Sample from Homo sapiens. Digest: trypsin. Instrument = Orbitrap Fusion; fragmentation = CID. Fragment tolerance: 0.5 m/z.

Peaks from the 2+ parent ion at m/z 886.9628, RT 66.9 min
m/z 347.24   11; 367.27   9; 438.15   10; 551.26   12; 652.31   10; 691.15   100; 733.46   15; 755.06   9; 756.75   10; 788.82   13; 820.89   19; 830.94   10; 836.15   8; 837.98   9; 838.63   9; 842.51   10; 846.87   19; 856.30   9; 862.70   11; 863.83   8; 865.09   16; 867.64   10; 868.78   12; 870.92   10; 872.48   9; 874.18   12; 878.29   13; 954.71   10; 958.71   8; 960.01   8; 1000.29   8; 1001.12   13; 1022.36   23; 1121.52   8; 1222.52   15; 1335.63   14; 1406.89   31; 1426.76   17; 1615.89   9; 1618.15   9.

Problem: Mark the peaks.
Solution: 347.24 is y3, 367.27 is b1, 438.15 is b2, 551.26 is b3, 652.31 is b4, 733.46 is b5-H2O, 1022.36 is y8, 1121.52 is y9, 1222.52 is y10, 1335.63 is y11, 1426.76 is b10

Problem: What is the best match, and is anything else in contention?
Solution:
* [+229.1629]-HALTVSYFYDATR: 99%